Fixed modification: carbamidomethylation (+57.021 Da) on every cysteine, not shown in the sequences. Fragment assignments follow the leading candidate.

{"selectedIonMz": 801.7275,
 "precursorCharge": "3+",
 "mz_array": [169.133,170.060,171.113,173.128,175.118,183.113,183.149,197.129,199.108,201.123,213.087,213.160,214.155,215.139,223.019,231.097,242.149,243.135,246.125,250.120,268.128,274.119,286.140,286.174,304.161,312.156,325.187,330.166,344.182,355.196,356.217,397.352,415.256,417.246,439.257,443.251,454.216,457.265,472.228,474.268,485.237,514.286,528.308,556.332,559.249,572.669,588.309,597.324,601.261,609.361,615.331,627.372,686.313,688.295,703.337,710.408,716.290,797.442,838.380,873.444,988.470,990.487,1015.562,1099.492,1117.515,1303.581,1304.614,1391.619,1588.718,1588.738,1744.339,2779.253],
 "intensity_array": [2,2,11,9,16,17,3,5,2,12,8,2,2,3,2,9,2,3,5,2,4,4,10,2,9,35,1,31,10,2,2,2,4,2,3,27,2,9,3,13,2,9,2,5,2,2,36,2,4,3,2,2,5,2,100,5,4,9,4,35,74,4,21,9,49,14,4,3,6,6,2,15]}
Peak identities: 175.12 y1 | 304.16 y2 | 417.25 y3 | 474.27 y4 | 588.31 y5 | 703.34 y6 | 873.44 y8 | 988.47 y9 | 1117.52 y10 | 1303.58 y11 | 1588.72 y14 | 838.38 y15++ | 201.12 b2 | 330.17 b3 | 443.25 b4 | 556.33 b5 | 627.37 b6 | 686.31 y6-NH3 | 1099.49 y10-H2O | 183.11 b2-H2O | 312.16 b3-H2O | 609.36 b6-H2O | 710.41 b7-H2O | 797.44 b8-H2O | 173.13 a2 | 415.26 a4 | 171.11 int(AV) | 199.11 int(PT) | 213.09 int(TE-H2O) | 215.14 int(EI-CO) | 231.10 int(TE) | 243.14 int(EI) | 246.13 int(SW-CO) | 268.13 int(TSP-H2O) | 274.12 int(SW) | 286.14 int(TSP) | 286.17 int(LAT) | 344.18 int(TEI) | 356.22 int(EIL) | 457.27 int(TEIL) | 601.26 int(PTSWE) | 716.29 int(PTSWED)
Hits:
  VTEILATSPTSWEDAVDNGLER | 99%
Calculated monoisotopic mass: 2402.1601 Da; Precursor mass error: +0.2 ppm; Share of listed intensity explained: 85%; Taxon: Nitrososphaera viennensis; Neutral mass: 2402.161 Da

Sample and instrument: Origin (species): Nitrososphaera viennensis EN76. Recorded for this sample: strain: EN76; material: cells; treatment: copper limitation (TETA chelator); time: 13 days; extract: TRIzol protein extract. Proteins were subjected to digestion with trypsin. Mass spectrometer used: Q Exactive Plus. Fragments with a clear isotope pattern were recalculated as singly charged ions.